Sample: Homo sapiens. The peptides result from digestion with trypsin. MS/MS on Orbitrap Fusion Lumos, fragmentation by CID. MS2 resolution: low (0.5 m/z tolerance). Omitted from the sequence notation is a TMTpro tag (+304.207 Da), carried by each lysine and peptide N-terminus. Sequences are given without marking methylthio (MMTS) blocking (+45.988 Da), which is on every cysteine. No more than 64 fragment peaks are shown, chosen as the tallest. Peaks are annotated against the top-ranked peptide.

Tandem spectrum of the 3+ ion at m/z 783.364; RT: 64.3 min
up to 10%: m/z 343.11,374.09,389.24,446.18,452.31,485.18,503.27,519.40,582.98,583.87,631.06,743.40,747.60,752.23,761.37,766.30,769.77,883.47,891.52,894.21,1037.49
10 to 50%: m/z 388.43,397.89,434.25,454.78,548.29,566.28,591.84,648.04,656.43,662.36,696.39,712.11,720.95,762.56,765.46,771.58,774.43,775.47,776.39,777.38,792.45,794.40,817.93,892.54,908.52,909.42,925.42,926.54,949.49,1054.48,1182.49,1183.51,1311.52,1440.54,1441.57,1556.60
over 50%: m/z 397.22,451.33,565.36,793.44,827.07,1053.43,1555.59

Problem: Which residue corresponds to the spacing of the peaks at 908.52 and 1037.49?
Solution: The gap equals 128.97 and corresponds to glutamate (E), which has a residue mass of 129.04.

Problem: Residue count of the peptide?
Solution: 14 residues.

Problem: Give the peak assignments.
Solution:
ion	m/z
y1 +K	451.33
y2 +N	565.36
y3 +M	696.39
y4 +P	793.44
y4++	397.22
y5 +D	908.52
y5++	454.78
y6 +E	1037.49
y6++	519.40
b1 +E	434.25
b3 +DL	662.36
b4 +N	776.39
b5 +C	925.42
b6 +Q	1053.43
b7 +E	1182.49
b7++	591.84
b8 +E	1311.52
b8++	656.43
b9 +E	1440.54
b9++	720.95
b10 +D	1555.59
b11++ +P	827.07
b12++ +M	892.54
b13++ +N	949.49
y2-NH3	548.29
b7-H2O++	582.98
b11-H2O++	817.93
b12-H2O++	883.47
y1 isotope	452.31
y2 isotope	566.28
b4 isotope	777.38
y4 isotope	794.40
y5 isotope	909.42
b5 isotope	926.54
b6 isotope	1054.48
b7 isotope	1183.51
b9 isotope	1441.57
b10 isotope	1556.60

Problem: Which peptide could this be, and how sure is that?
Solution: EDLNCQEEEDPMNK
Certainty: secure

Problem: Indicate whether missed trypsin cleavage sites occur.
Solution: No missed sites.

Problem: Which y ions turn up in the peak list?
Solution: y1, y2, y3, y4, y5 and y6.

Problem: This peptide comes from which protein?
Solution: Eukaryotic translation initiation factor 3 subunit G (EIF3G, O75821), residues 135 to 148.

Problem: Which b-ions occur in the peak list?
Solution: b1, b3, b4, b5, b6, b7, b8, b9, b10, b11, b12 and b13.